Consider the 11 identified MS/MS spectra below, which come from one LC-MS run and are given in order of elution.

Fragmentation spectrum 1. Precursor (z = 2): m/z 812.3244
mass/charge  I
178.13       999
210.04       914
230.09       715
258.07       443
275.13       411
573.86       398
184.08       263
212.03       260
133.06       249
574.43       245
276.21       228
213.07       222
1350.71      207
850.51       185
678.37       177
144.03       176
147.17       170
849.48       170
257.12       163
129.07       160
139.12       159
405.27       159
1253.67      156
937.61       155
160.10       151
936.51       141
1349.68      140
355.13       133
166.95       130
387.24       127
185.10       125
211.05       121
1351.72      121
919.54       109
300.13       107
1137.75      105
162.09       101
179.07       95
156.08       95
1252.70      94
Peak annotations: 147.17 y1, 276.21 y2, 405.27 y3, 678.37 y5, 849.48 y7, 936.51 y8, 1252.70 y11, 1349.68 y12, 275.13 b2, 574.43 b5, 129.07 y1-H2O, 387.24 y3-H2O, 257.12 b2-H2O, 258.07 b2-NH3, 355.13 b3-NH3, 133.06 a1
Putative peptide: C[Carbamidomethyl]NPDSNSGNC[Carbamidomethyl]IEEK
Certainty: very high
Precursor neutral mass: 1622.634 Da
Residues whose order the peaks leave open: C1-N2, D4-S5, G8-N9, C10-I11

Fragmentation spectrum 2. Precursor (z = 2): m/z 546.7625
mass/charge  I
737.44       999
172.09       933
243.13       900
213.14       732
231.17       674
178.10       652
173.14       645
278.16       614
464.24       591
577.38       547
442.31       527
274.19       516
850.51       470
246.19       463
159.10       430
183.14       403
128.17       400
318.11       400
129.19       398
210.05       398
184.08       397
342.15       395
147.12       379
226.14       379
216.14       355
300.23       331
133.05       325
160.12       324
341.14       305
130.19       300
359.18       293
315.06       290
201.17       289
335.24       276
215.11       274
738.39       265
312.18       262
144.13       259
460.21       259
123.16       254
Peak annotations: 147.12 y1, 278.16 y2, 464.24 y4, 577.38 y5, 737.44 y6, 850.51 y7, 172.09 b2, 243.13 b3, 226.14 b3-NH3, 144.13 a2, 215.11 a3, 738.39 y6 M+1
Putative peptide: NGAIC[Carbamidomethyl]IGEMK
Certainty: very high
Precursor neutral mass: 1091.510 Da
Residues whose order the peaks leave open: N1-G2, G7-E8

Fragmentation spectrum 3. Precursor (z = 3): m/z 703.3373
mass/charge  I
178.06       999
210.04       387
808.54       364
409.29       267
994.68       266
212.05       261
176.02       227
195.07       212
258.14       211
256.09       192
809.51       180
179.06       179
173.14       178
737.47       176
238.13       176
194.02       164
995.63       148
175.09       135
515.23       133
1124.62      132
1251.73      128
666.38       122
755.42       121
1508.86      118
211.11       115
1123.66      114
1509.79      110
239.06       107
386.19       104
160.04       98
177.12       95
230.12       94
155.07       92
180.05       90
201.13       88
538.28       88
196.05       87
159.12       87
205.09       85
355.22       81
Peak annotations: 175.09 y1, 409.29 y3, 538.28 y4, 666.38 y5, 737.47 y6, 808.54 y7, 994.68 y8, 1123.66 y9, 1251.73 y10, 1508.86 y12, 173.14 b2, 155.07 b2-H2O, 355.22 b4-H2O, 159.12 immonium W, 809.51 y7 M+1, 995.63 y8 M+1, 1509.79 y12 M+1
Putative peptide: ATTVAGVPC[Carbamidomethyl]QEWAAQEPHR
Certainty: very high
Precursor neutral mass: 2106.990 Da
Residues whose order the peaks leave open: A1-T2, T3-V7, P8-C9, P17-H18

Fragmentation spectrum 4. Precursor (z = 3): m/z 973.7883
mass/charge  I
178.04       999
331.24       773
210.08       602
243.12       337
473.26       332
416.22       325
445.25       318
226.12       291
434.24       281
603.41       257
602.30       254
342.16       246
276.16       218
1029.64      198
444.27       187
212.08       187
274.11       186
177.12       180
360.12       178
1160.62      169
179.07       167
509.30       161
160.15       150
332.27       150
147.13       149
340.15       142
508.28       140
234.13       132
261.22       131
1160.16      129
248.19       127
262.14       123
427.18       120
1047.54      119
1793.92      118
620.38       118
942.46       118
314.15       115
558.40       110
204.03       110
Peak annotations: 147.13 y1, 234.13 y2, 331.24 y3, 444.27 y4, 1029.64 y9, 360.12 b3, 473.26 b4, 602.30 b5, 314.15 y3-NH3, 427.18 y4-NH3, 342.16 b3-H2O, 445.25 a4
Putative peptide: [Gln->pyro-Glu]-QTFLEPQNSVSSEETDDNKQNTLPSK
Certainty: high
Precursor neutral mass: 2918.343 Da
Residues whose order the peaks leave open: Q1-F3, P6-D17, N18-T22

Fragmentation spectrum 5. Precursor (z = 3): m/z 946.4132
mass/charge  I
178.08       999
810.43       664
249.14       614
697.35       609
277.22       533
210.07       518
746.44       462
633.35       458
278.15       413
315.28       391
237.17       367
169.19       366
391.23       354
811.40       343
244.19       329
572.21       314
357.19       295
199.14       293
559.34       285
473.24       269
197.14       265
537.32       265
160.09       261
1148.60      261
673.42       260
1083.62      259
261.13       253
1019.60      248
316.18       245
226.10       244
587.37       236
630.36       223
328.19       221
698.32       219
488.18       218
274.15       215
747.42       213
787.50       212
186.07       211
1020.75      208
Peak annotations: 261.13 y2, 537.32 y4, 697.35 y5, 810.43 y6, 1083.62 y8, 277.22 b2, 391.23 b3, 488.18 b4, 587.37 b5, 244.19 y2-NH3, 787.50 b7-NH3, 630.36 b12-H2O++, 249.14 a2, 559.34 a5, 1148.60 a11, 698.32 y5 M+1, 811.40 y6 M+1
Putative peptide: IYNPVC[Carbamidomethyl]GTDGVTYANEC[Carbamidomethyl]LLC[Carbamidomethyl]M[Oxidation]ENK
Certainty: high
Precursor neutral mass: 2836.218 Da
Residues whose order the peaks leave open: I1-Y2, C6-E16, C17-L18, M21-E22, N23-K24

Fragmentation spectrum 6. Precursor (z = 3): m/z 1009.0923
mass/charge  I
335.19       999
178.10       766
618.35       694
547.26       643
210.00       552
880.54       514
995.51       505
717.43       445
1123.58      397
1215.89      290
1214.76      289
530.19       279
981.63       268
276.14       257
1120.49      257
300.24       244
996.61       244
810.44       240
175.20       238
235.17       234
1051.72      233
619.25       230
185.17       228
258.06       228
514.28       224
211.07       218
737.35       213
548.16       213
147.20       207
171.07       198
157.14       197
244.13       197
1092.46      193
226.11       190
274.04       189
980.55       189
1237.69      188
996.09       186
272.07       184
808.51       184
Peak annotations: 175.20 y1, 335.19 y2, 547.26 y4, 618.35 y5, 717.43 y6, 880.54 y7, 995.51 y8, 1123.58 y9, 1120.49 b9, 810.44 b14++, 157.14 y1-H2O, 530.19 y4-NH3, 1092.46 a9, 548.16 y4 M+1, 619.25 y5 M+1
Putative peptide: MC[Carbamidomethyl]ADEEC[Carbamidomethyl]SHPISMAVALQDYVAPDC[Carbamidomethyl]R
Certainty: high
Precursor neutral mass: 3024.255 Da
Residues whose order the peaks leave open: M1-H9, P10-A14, V15-L17, P23-D24

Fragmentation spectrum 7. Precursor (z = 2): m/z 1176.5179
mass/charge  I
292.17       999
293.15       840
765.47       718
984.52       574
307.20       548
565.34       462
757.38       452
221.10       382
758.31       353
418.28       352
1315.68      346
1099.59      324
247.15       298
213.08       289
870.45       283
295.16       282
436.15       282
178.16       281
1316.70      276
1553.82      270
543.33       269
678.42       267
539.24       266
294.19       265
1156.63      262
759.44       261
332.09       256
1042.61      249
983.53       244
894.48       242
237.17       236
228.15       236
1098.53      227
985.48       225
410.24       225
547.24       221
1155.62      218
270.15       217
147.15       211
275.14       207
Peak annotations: 147.15 y1, 307.20 y2, 436.15 y3, 565.34 y4, 678.42 y5, 765.47 y6, 894.48 y7, 1155.62 y9, 1553.82 y13, 418.28 y3-H2O, 547.24 y4-H2O, 221.10 a2
Putative peptide: FTYGGC[Carbamidomethyl]LGNLNNFESLEEC[Carbamidomethyl]K
Certainty: high
Precursor neutral mass: 2351.021 Da
Residues whose order the peaks leave open: F1-L7, G8-N11, N12-F13

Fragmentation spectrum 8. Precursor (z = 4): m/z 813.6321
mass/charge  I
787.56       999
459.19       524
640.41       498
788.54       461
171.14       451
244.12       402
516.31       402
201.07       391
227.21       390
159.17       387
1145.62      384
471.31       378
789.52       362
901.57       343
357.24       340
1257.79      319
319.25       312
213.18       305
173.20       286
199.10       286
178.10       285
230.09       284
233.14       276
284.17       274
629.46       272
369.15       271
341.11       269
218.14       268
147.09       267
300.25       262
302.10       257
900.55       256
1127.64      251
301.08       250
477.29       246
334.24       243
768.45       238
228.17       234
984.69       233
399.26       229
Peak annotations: 147.09 y1, 218.14 y2, 319.25 y3, 244.12 b2, 341.11 b3, 171.14 b3++, 640.41 b6, 787.56 b7, 900.55 b8, 1257.79 b11, 629.46 b11++, 901.57 b24+++, 302.10 y3-NH3, 788.54 b7 M+1
Putative peptide: KDPEGLFLQDNIVAEFSVDENGHM[Oxidation]C[Carbamidomethyl]ATAK
Certainty: high
Precursor neutral mass: 3250.499 Da
Residues whose order the peaks leave open: K1-D2, E4-L6, Q9-N11, I12-M24, C25-A26

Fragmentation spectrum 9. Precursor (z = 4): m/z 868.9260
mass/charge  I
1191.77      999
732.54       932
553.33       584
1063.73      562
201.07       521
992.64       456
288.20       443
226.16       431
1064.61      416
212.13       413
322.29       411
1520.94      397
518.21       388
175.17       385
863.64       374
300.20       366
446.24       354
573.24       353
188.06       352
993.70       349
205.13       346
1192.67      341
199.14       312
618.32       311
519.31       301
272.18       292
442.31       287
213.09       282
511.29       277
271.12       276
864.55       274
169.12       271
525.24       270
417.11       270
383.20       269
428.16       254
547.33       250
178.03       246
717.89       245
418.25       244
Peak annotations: 175.17 y1, 288.20 y2, 417.11 y3, 518.21 y4, 732.54 y6, 863.64 y7, 992.64 y8, 1063.73 y9, 1191.77 y11, 271.12 y2-NH3, 547.33 b4-H2O, 322.29 a2, 993.70 y8 M+1, 1192.67 y11 M+1
Putative peptide: YWSQQIEESTTVVTSQTAEIGAAEMTLTELR
Certainty: high
Precursor neutral mass: 3471.675 Da
Residues whose order the peaks leave open: Y1-I20, G21-A22, T26-L27

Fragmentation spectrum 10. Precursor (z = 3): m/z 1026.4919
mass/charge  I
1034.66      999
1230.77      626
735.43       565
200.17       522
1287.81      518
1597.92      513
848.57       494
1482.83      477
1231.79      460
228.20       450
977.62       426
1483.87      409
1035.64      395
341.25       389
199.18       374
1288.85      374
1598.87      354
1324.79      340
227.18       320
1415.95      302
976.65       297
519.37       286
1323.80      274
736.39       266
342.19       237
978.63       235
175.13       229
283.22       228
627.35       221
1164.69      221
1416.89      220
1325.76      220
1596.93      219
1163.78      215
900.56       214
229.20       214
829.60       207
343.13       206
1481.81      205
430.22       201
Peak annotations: 175.13 y1, 519.37 y4, 735.43 y6, 848.57 y7, 1034.66 y8, 1230.77 y10, 1287.81 y11, 1415.95 y13, 829.60 b9, 900.56 b10, 283.22 b3-NH3, 627.35 b7-H2O, 1164.69 b14-H2O, 736.39 y6 M+1, 1035.64 y8 M+1, 1231.79 y10 M+1, 1288.85 y11 M+1, 1416.89 y13 M+1
Putative peptide: ELGC[Carbamidomethyl]GGALAAPGGAFFGEGAGPVWLSELAC[Carbamidomethyl]R
Certainty: high
Precursor neutral mass: 3076.454 Da
Residues whose order the peaks leave open: E1-A9, P11-E18, G19-A20, P22-V23, S26-E27, L28-C30

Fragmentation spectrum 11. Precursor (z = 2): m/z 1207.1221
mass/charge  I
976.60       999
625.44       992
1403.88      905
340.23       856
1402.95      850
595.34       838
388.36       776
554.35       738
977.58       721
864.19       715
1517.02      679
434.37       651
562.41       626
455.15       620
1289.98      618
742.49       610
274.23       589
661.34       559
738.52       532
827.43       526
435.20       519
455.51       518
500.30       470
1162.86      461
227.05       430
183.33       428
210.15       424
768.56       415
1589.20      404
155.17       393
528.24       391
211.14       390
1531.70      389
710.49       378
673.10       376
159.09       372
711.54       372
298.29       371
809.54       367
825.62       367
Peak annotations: 434.37 y4, 562.41 y5, 661.34 y6, 976.60 y9, 1289.98 y12, 1402.95 y13, 274.23 b3, 827.43 b8, 595.34 b6-H2O, 710.49 b7-H2O, 809.54 b8-H2O, 159.09 a2, 977.58 y9 M+1, 1403.88 y13 M+1
Putative peptide: EGSPLEDVALLEALSEVVQGTEK
Certainty: high
Precursor neutral mass: 2412.230 Da
Residues whose order the peaks leave open: E1-S3, P4-V8, A9-L10, E12-L14, S15-V17, G20-K23

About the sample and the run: The proteins underwent trypsin digestion. Fragmentation method: HCD. Fragment masses are of low resolution, good to about 0.5 m/z.